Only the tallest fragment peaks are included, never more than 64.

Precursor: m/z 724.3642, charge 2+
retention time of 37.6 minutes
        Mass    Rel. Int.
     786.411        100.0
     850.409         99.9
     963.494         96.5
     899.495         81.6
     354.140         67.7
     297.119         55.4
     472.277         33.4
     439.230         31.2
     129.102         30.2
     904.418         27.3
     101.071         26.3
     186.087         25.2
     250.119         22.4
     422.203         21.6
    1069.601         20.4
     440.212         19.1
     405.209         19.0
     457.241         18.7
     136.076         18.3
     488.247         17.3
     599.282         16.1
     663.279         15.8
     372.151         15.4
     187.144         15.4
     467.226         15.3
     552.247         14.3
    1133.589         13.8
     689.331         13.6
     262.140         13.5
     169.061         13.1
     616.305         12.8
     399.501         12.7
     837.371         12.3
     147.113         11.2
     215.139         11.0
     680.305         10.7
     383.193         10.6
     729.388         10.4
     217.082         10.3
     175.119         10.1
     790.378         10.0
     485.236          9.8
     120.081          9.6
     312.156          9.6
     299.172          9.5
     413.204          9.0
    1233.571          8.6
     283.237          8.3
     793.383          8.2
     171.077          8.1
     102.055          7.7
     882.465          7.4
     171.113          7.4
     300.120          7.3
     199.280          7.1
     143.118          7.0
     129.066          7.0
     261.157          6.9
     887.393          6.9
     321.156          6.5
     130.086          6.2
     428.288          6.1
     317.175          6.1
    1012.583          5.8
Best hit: EGQGIIGLQM(+15.99)GSNK, probability 99%
Molecular formula: C59H102N18O22S
Calculated monoisotopic mass: 1446.7137 Da
Bond coverage: 10 of 13
Measured neutral mass: 1446.714 Da
Order taken from the database: E1-Q3, G11-S12
Assigned peaks: 147.113 = y1 +K, 261.157 = y2 +N, 405.209 = y4 +GS, 552.247 = y5 +M(+15.99), 680.305 = y6 +Q, 793.383 = y7 +L, 850.409 = y8 +G, 963.494 = y9 +I, 1133.589 = y11 +GI, 372.151 = b4, 485.236 = b5 +I, 129.102 = y1-H2O, 130.086 = y1-NH3, 488.247 = y5-CH4SO, 616.305 = y6-CH4SO, 663.279 = y6-NH3, 729.388 = y7-CH4SO, 786.411 = y8-CH4SO, 899.495 = y9-CH4SO, 1012.583 = y10-CH4SO, 1069.601 = y11-CH4SO, 169.061 = b2-H2O, 297.119 = b3-H2O, 354.140 = b4-H2O, 467.226 = b5-H2O, 102.055 = a1, 457.241 = a5, 299.172 = int(QGI), 101.071 = imm(Q)

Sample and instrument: Organism: Schistosoma mansoni. The protein sample was treated with trypsin for digestion.